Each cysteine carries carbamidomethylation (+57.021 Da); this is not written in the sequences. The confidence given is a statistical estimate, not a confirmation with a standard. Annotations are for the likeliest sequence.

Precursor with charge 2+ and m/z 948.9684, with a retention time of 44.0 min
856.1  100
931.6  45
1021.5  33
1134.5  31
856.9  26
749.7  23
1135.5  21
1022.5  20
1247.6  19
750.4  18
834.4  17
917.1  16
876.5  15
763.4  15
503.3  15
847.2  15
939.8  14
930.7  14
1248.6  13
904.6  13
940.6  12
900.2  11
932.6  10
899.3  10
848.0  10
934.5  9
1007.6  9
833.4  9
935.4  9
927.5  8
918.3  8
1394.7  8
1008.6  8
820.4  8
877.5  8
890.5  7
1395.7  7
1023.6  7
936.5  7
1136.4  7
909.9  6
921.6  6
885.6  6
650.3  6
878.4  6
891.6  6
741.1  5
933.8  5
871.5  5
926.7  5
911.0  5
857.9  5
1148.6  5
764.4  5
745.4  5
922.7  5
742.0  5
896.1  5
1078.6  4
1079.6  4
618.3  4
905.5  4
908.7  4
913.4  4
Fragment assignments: y4 at 503.3; y5 +D at 618.3; y7 +AM at 820.4; y8 +N at 934.5; y9 +S at 1021.5; y10 +L at 1134.5; y11 +L at 1247.6; y16 2+ at 856.1; b7 at 650.3; b8 +L at 763.4; b9 +L at 876.5; b12 +SNA at 1148.6; b14 +MD at 1394.7; b8-H2O at 745.4; precursor-H2O 2+ at 939.8; b8 isotope at 764.4; b9 isotope at 877.5; y9 isotope at 1022.5; y10 isotope at 1135.5; y11 isotope at 1248.6; b14 isotope at 1395.7
Rank 1: VSPDGGHLLSNAMDNTLR, confident, 99%
Calculated monoisotopic mass: 1895.9160 Da; Error: +3.3 ppm; Share of listed intensity explained: 47%; Bond coverage: 9 of 17; Order not fixed by the main ion series: V1-S2, P3-H7, N15-R18

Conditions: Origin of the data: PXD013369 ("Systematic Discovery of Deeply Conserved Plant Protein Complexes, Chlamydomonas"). The analysed material came from Chlamydomonas reinhardtii. Digestion: trypsin. Fragmentation type: CID. Low-resolution MS/MS; allow 0.5 m/z on fragment masses.